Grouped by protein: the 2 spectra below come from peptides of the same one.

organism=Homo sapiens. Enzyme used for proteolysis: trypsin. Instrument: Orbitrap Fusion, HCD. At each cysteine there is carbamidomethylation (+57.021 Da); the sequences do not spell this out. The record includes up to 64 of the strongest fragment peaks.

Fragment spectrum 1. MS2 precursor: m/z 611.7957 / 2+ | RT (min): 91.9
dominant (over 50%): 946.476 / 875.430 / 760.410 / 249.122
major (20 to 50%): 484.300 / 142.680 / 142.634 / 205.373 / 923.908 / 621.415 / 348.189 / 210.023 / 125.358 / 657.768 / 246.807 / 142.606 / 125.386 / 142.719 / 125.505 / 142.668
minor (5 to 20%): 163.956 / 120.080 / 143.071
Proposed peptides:
  EFADFEYR(+10)K(+8) - very strong
Identified fragments:
mz,ion
484.300,y3
760.410,y5
875.430,y6
946.476,y7
249.122,a2
120.080,imm(F)

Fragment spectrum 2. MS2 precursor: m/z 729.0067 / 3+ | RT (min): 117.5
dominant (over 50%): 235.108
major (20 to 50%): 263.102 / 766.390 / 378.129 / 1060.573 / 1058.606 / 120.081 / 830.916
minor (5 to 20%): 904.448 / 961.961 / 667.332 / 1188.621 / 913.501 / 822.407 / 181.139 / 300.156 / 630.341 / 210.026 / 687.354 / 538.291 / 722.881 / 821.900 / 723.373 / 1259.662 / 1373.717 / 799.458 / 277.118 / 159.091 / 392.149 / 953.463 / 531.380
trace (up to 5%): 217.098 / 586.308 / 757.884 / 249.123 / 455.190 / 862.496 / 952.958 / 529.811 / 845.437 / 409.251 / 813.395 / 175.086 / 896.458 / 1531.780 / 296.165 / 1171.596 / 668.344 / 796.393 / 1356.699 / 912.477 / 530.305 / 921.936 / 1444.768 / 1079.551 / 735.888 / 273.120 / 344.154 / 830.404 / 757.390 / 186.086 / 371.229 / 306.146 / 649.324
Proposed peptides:
  DFDFESANAQFNK(+4)EEIDR(+6) - very strong
Identified fragments:
mz,ion
181.139,y1
296.165,y2
409.251,y3
538.291,y4
667.332,y5
799.458,y6
913.501,y7
1060.573,y8
1188.621,y9
1259.662,y10
630.341,y10 2+
1373.717,y11
687.354,y11 2+
1444.768,y12
722.881,y12 2+
1531.780,y13
766.390,y13 2+
830.916,y14 2+
904.448,y15 2+
961.961,y16 2+
263.102,b2
378.129,b3
649.324,y5-H2O
896.458,y7-NH3
1171.596,y9-NH3
586.308,y9-NH3 2+
1356.699,y11-NH3
757.390,y13-H2O 2+
757.884,y13-NH3 2+
821.900,y14-H2O 2+
822.407,y14-NH3 2+
952.958,y16-H2O 2+
953.463,y16-NH3 2+
235.108,a2
186.086,internal-AN
249.123,internal-FE-CO
273.120,internal-SAN
277.118,internal-FE
120.081,imm(F)

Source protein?
Protein LSM14 homolog A (LSM14A, Q8ND56).

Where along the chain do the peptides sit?
DFDFESANAQFNKEEIDR (295-312), EFADFEYRK (449-457).

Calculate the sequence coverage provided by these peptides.
Covered residues: 27/463 (6%).